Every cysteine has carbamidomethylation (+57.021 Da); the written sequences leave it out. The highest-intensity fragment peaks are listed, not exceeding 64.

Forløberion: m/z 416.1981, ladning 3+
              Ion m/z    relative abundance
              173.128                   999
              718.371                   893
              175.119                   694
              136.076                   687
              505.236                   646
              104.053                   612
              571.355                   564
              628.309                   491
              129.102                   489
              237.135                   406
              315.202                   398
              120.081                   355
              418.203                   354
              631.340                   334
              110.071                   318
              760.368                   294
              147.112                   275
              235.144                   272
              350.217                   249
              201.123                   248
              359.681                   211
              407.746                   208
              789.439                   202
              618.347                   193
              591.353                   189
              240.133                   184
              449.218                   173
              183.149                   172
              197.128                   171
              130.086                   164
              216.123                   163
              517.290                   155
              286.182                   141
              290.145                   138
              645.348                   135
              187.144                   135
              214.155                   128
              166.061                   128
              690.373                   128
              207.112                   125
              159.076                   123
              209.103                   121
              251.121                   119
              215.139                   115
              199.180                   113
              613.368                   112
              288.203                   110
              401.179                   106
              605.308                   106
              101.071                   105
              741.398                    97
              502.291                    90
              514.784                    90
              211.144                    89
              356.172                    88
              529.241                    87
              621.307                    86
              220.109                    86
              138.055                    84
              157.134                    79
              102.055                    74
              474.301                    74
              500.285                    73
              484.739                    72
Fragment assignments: y(1) +R (175.119) | y(4) +GWV (517.290) | y(5) +Q (645.348) | y(6) +D (760.368) | y(7)^2 +H (449.218) | y(8)^2 +A (484.739) | y(5)-NH3 (628.309) | a(2) (251.121) | int. FAH (356.172) | imm(Q) (101.071) | imm(M) (104.053) | imm(H) (110.071) | imm(F) (120.081)
Peptide candidates:
* MFAHDQGWVR [high]
Chemical formula: C56H79N17O14S
Theoretical neutral mass: 1245.5713 Da
Mass error: +0.9 ppm
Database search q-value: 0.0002
Neutral mass: 1245.572 Da

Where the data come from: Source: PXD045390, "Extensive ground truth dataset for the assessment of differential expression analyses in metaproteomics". The proteins were cleaved with trypsin. Mass spectrometer: Orbitrap Exploris 480. Fragmentation method: HCD.